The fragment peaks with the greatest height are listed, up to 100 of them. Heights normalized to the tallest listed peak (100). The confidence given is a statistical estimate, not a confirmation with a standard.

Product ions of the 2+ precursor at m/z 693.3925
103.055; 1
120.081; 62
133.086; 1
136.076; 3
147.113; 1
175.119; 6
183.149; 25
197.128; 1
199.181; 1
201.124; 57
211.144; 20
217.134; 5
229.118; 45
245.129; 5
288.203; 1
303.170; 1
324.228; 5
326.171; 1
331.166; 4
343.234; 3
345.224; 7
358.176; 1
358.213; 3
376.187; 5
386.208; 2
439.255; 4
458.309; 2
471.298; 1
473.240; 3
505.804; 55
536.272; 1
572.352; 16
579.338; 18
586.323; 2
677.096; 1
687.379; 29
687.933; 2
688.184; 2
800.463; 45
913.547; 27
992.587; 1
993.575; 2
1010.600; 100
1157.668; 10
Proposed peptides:
1) DIFPLLDNLGLR 99%
Modifications: none
Formula: C64H104N16O18
Theoretical neutral mass: 1384.7715 Da
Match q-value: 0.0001
Protein: Sll1173 protein (sll1173, P74191)
Location: 207-218
Protein's organism: Synechocystis sp.
Neutral mass: 1384.770 Da
Residues whose order the peaks leave open: D1-I2
Assignments: 175.119 is y1 | 288.203 is y2 | 345.224 is y3 | 458.309 is y4 | 572.352 is y5 | 687.379 is y6 | 800.463 is y7 | 913.547 is y8 | 1010.600 is y9 | 505.804 is y9++ | 1157.668 is y10 | 579.338 is y10++ | 229.118 is b2 | 376.187 is b3 | 473.240 is b4 | 586.323 is b5 | 992.587 is y9-H2O | 993.575 is y9-NH3 | 358.176 is b3-H2O | 201.124 is a2 | 183.149 is int PL-CO | 211.144 is int PL | 217.134 is int FP-CO | 245.129 is int FP | 324.228 is int PLL | 358.213 is int IFP | 439.255 is int PLLD | 471.298 is int IFPL | 120.081 is immonium F

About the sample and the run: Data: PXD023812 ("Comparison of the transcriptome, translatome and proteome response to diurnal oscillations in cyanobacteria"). The origin of the sample is Synechocystis sp. PCC 6803 substr. GT-I. The sample: strain: PCC 6803 substrain GT-I; material: cells; medium: BG-11; setting: turbidostat photobioreactor, artificial day-night light regime, 7% CO2. The proteins underwent trypsin digestion. Spectra from Q Exactive HF, fragmentation method HCD.